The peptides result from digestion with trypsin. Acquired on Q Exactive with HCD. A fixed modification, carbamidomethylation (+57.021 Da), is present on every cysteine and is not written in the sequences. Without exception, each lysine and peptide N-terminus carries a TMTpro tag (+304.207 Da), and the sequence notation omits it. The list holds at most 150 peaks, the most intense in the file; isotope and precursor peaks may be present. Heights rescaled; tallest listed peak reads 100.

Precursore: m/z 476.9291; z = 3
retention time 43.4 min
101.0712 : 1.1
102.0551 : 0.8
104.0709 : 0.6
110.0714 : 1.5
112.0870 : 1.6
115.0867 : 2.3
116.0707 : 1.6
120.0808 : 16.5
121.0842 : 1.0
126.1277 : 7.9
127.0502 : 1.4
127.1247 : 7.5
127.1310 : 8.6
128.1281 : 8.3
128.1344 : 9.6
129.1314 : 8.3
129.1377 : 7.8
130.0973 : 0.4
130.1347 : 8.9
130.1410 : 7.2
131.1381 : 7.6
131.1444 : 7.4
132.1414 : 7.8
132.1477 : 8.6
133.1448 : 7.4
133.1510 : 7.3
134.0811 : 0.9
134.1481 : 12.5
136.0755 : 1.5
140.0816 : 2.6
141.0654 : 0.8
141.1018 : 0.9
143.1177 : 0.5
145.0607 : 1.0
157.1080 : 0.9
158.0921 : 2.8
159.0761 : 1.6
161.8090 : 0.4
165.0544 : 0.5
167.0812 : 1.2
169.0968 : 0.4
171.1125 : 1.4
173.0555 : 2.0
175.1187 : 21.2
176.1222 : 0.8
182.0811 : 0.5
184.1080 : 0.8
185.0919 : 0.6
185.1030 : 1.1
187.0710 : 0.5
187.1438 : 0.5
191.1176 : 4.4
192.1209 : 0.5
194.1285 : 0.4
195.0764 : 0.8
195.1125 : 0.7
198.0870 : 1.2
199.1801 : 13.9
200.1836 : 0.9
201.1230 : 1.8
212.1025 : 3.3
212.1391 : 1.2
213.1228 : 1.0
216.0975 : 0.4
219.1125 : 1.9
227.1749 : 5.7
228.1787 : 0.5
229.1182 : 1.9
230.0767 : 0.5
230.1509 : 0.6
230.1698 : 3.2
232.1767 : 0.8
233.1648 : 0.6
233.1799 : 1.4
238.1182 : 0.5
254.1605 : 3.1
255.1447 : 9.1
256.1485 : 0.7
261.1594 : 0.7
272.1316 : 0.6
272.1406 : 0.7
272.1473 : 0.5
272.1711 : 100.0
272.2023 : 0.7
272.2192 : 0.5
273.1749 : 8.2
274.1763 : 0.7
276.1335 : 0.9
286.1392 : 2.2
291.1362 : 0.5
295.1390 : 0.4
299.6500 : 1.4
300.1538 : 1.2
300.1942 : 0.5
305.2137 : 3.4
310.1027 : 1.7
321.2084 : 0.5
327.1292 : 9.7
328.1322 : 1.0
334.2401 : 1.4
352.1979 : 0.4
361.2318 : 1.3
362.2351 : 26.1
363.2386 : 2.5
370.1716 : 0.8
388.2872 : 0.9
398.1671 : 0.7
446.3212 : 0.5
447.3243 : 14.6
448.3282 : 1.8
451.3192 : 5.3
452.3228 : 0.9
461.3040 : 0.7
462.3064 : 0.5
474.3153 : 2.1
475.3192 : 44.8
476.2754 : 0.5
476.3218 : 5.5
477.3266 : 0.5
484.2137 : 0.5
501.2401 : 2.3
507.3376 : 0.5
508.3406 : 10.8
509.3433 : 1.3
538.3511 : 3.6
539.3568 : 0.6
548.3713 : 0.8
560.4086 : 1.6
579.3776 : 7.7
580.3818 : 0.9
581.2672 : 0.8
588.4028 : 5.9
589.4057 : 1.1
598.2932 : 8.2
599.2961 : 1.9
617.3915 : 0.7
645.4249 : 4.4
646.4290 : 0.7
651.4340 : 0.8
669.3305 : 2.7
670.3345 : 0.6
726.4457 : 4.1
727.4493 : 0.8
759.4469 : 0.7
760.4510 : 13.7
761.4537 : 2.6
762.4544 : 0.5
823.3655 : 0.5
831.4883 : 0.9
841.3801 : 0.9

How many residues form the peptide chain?
Residues: 11.

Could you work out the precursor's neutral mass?
1427.765 Da, which is the difference m/z − 1.00728 multiplied by 3.

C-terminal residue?
R = arginine.

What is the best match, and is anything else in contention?
1) GLLGDAPNDPR (prob. 99%)

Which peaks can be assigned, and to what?
y2 at 272.1711, b2 at 475.3192, b1 at 362.2351, y1 at 175.1187, a2 at 447.3243, int(LL-CO) at 199.1801, b5 at 760.4510, tag reporter at 134.1481, int(PND) at 327.1292, tag reporter at 128.1344, y2-NH3 at 255.1447, tag reporter at 130.1347, tag reporter at 132.1477, tag reporter at 127.1310, tag reporter at 128.1281, tag reporter at 129.1314, y5 at 598.2932, y2 iso1 at 273.1749, tag reporter at 126.1277, tag reporter at 129.1377, tag reporter at 132.1414, tag reporter at 131.1381, tag reporter at 127.1247, tag reporter at 131.1444, tag reporter at 133.1448, tag reporter at 133.1510, tag reporter at 130.1410, b3 at 588.4028, int(LL) at 227.1749, b2 iso1 at 476.3218, b4 at 645.4249, cleaved tag at 305.2137, int(PN) at 212.1025, y2-H2O at 254.1605, y1-NH3 at 158.0921, y6 at 669.3305, b5 iso1 at 761.4537, b1 iso1 at 363.2386, y4 at 501.2401, int(LGD) at 286.1392, int(GD) at 173.0555, y5 iso1 at 599.2961, a2 iso1 at 448.3282, imm R-NH3 at 112.0870, a3 at 560.4086, int(DA-CO) at 159.0761, a1 at 334.2401, y5++ at 299.6500, int(LG) at 171.1125, b3 iso1 at 589.4057, int(PND) iso1 at 328.1322, int(GD-CO) at 145.0607, y8 at 841.3801, y1-H2O at 157.1080, b6 at 831.4883, int(AP-CO) at 141.1018, int(LL-CO) iso1 at 200.1836, y1 iso1 at 176.1222, y5-NH3 at 581.2672, int(PN-CO) at 184.1080, y3-NH3 at 370.1716, b4 iso1 at 646.4290, int(DAPN) at 398.1671, y2-NH3 iso1 at 256.1485, y2 iso2 at 274.1763, y6 iso1 at 670.3345, b2 iso2 at 477.3266, int(DA) at 187.0710, int(ND) at 230.0767, b5 iso2 at 762.4544, y4-NH3 at 484.2137, y5-NH3++ at 291.1362, int(LL) iso1 at 228.1787, y8-H2O at 823.3655, int(LG-CO) at 143.1177, int(AP) at 169.0968

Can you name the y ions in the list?
y1, y2, y4, y5, y6 and y8.

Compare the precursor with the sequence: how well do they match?
Calculated m/z 476.9304 implies an error of -2.7 ppm.

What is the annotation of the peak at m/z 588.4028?
The ion b3 gives the peak at m/z 588.4028; it corresponds to the first 3 residues (GLL), charge 1+.

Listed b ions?
b1, b2, b3, b4, b5 and b6.